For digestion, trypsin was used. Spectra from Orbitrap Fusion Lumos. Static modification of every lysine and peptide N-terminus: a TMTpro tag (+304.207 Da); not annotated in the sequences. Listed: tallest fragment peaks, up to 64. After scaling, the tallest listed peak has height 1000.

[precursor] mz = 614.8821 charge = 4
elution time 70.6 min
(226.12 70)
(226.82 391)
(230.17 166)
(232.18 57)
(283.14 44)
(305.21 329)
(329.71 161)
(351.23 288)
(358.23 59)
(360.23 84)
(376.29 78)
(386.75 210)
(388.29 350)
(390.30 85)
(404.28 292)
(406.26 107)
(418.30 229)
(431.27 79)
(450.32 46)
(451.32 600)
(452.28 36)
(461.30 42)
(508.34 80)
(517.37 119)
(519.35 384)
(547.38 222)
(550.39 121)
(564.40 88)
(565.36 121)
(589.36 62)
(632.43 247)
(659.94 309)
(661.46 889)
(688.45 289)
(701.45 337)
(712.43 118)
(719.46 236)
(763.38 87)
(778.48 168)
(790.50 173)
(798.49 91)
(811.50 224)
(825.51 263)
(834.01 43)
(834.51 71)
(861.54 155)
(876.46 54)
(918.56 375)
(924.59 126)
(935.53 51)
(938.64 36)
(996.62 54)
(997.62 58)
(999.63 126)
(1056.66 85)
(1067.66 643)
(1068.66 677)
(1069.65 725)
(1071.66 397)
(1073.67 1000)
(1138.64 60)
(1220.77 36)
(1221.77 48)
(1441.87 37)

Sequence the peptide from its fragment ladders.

Given a precursor m/z of 614.8821 and a charge of 4+, the neutral mass equals 2455.499 Da.

For the y series, read from the C-terminus and start from water plus a proton (19.018):
y1 451.32: +432.30 = K(+304.21)
y2 564.40: +113.08 = L/I
y3 661.46: +97.06 = P
Gap between the last y ion and the whole peptide (MH+): 1795.05 = a stretch of undetermined residues

b series from the N-terminal end, starting value H+ (1.007):
b1 406.26: +405.25 = T with the terminal +304.21
b2 519.35: +113.09 = L/I
b3 632.43: +113.08 = L/I
b4 719.46: +87.03 = S
b5 790.50: +71.04 = A
b6 861.54: +71.04 = A
b7 918.56: +57.02 = G
b9 1138.64: +220.08 = a gap consistent with G + Y

Between the cleavages of b 1138.64 and y 661.46, by the precursor mass: 657.41 = a stretch of undetermined residues

Sequence with mass gaps: TLLSAAG{220.08}{657.41}PLK. I and L are not distinguished.

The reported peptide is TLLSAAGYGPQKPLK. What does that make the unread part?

- YG: calculated 220.085, observed 220.08
- PQK(+304.21): calculated 657.413, observed 657.41
The peptide's calculated mass is 2455.498 Da.

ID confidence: very strong
Peak labels: 283.14 is internal GPQ | 305.21 is cleaved tag | 406.26 is b1 | 451.32 is y1 | 519.35 is b2 | 547.38 is y4(2+) | 564.40 is y2 | 632.43 is b3 | 659.94 is y6(2+) | 661.46 is y3 | 688.45 is y7(2+) | 701.45 is b4-18 | 719.46 is b4 | 790.50 is b5 | 798.49 is y9(2+) | 834.01 is y10(2+) | 834.51 is y10(2+)+i | 861.54 is b6 | 918.56 is b7 | 1138.64 is b9